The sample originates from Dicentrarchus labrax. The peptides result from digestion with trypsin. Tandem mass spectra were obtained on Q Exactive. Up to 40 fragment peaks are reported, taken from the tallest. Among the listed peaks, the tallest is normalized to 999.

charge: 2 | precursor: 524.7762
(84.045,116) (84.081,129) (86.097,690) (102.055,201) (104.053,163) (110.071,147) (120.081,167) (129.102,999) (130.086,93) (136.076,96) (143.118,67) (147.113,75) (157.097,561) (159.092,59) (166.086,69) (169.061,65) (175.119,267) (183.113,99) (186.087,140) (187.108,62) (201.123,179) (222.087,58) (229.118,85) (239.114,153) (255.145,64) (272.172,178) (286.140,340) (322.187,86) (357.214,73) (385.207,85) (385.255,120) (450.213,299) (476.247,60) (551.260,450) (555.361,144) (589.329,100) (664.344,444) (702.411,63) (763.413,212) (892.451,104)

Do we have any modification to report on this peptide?
None.

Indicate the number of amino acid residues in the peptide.
It has 10 residues.

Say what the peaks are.
175.12 [y1+ +R], 450.21 [y4+ +GMS], 551.26 [y5+ +T], 664.34 [y6+ +L], 763.41 [y7+ +V], 892.45 [y8+ +E], 157.10 [b2+ +GV], 286.14 [b3+ +E], 385.21 [b4+ +V], 129.10 [a2+], 357.21 [a4+], 201.12 [int(VE-CO)], 229.12 [int(VE)], 84.05 [Imm-E-H2O], 86.10 [Imm-L/I], 102.06 [Imm-E], 104.05 [Imm-M]

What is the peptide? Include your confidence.
GVEVLTGMSR
Reliability: 0.99
Alternative assignments: none